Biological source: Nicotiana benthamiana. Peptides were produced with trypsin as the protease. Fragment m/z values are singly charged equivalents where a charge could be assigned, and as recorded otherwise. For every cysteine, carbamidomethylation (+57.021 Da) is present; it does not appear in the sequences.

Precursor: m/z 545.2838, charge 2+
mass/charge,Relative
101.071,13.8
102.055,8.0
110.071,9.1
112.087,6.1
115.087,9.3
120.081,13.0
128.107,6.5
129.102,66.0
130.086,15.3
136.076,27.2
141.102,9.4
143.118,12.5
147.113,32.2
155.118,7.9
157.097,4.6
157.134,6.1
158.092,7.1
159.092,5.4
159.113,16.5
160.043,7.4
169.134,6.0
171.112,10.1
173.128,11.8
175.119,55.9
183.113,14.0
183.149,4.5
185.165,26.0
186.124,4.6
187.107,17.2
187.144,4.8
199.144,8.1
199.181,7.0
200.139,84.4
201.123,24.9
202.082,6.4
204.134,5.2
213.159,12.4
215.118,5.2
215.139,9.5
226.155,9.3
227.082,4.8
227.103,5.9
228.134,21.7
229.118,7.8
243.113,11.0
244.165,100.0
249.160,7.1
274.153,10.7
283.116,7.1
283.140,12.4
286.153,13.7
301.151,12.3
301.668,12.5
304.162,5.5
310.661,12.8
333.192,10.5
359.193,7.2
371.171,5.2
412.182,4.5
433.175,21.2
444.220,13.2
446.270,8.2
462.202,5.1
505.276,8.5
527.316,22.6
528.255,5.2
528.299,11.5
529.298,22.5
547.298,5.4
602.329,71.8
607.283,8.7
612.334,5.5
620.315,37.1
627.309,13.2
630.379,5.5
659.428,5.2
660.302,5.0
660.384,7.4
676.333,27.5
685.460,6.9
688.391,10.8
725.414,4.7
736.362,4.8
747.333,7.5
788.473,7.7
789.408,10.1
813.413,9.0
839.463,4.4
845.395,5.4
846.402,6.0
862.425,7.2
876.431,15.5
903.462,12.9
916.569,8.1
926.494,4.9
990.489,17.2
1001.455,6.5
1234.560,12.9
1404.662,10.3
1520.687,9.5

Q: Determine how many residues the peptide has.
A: The peptide is 10 residues long.

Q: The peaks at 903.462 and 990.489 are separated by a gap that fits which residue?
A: A difference of 87.027 is observed; it matches serine (S), residue mass 87.032.

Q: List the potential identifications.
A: VSNIM[+15.9949]GIDPK
Confidence in the match: confident

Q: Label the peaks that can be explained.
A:
129.102: y1-H2O
130.086: y1-NH3
147.113: y1
159.113: a2
187.107: b2
226.155: y2-H2O
244.165: y2
283.140: b3-H2O
301.151: b3
359.193: y3
433.175: int M[+15.9949]GID
462.202: int SNIM[+15.9949]
529.298: y5
612.334: y6-CH4SO
676.333: y6
725.414: y7-CH4SO
839.463: y8-CH4SO
846.402: b8
903.462: y8
926.494: y9-CH4SO
990.489: y9